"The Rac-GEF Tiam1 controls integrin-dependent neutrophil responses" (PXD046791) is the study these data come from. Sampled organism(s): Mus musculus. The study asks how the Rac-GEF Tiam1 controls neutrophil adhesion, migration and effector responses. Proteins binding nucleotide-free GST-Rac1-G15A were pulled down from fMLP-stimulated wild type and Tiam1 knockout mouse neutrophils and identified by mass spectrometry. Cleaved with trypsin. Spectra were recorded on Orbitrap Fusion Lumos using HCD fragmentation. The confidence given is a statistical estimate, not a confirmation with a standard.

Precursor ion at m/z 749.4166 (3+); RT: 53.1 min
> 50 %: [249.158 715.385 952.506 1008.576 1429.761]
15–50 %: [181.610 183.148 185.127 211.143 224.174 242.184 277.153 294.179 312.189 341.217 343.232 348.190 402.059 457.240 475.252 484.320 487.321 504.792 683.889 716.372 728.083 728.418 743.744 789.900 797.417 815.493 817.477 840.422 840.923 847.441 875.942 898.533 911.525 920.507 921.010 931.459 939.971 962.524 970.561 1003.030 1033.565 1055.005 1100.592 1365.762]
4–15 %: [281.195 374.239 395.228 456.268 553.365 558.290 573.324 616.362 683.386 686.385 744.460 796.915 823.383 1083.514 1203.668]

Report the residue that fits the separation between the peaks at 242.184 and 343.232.
Between the peaks lies a gap of 101.048, matching threonine (T), for which the residue mass is 101.048.

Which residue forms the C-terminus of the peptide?
Lysine, symbol K.

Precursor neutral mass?
Evaluating 3 × (m/z − 1.00728) gives 2245.228 Da.

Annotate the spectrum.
{"374.239": "y(4)", "487.321": "y(5) +I", "616.362": "y(6) +E", "744.460": "y(7) +K", "815.493": "y(8) +A", "962.524": "y(9) +M[Oxidation]", "1033.565": "y(10) +A", "1203.668": "y(12) +GL", "1429.761": "y(14) +PQ[Deamidated]", "715.385": "y(14)++", "796.915": "y(15)++ +Y", "847.441": "y(16)++ +T", "952.506": "y(18)++ +PI", "1003.030": "y(19)++ +T", "242.184": "b(2) +KL", "343.232": "b(3) +T", "553.365": "b(5) +PI", "817.477": "b(7) +TY", "1100.592": "b(10) +PQ[Deamidated]G", "716.372": "b(13)++ +LAM[Oxidation]", "898.533": "y(9)-CH4SO", "1365.762": "y(14)-CH4SO", "683.386": "y(14)-CH4SO++", "920.507": "y(18)-CH4SO++", "224.174": "b(2)-H2O", "728.083": "p-CH4SO+++", "743.744": "p-NH3+++", "294.179": "internal-LTP-H2O", "312.189": "internal-LTP", "341.217": "internal-IGAV", "475.252": "internal-PITY", "683.889": "y(14)-CH4SO++ M+1", "728.418": "p-CH4SO+++ M+1", "797.417": "y(15)++ M+1", "921.010": "y(18)-CH4SO++ M+1"}

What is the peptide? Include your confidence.
KLTPITYPQ[Deamidated]GLAM[Oxidation]AKEIGAVK
Est. probability: 98%
Other contenders: none